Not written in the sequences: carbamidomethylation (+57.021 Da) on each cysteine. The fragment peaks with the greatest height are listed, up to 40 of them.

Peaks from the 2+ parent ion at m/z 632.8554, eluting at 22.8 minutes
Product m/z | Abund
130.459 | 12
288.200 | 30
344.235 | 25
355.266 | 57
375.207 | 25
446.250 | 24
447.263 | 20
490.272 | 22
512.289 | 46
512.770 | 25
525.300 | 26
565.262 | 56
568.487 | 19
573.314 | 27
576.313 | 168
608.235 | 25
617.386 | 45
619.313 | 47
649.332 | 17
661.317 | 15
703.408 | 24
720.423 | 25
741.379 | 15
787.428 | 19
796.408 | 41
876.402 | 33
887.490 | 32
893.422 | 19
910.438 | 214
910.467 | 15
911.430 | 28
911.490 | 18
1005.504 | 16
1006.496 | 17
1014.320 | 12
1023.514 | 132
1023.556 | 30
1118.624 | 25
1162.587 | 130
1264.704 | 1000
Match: IKLNFSDGSKR
Posterior probability: 99%
Modifications: none; Theoretical neutral mass: 1263.6935 Da; Precursor error: +2.1 ppm; Intensity explained: 67%; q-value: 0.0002; Neutral mass: 1263.696 Da
Interpreted peaks: 1264.704 -> parent; 910.438 -> y8; 576.313 -> y10++; 1023.514 -> y9; 355.266 -> b3; 796.408 -> y7; 703.408 -> b6; 447.263 -> y4; 893.422 -> y8-NH3; 649.332 -> y6; 1006.496 -> y9-NH3; 1005.504 -> y9-H2O

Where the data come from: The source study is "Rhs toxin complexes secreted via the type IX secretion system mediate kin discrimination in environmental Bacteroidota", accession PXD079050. Species sampled: Chryseobacterium nematophagum. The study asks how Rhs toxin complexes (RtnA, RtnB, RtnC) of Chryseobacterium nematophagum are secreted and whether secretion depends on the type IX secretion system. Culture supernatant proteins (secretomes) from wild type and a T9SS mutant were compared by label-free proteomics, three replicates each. Experimental condition: material: culture supernatant (secreted proteins); genotype: wild type; time: overnight culture; extract: TCA precipitation. Proteolytic enzyme: trypsin. Measurements were performed with timsTOF HT as the instrument.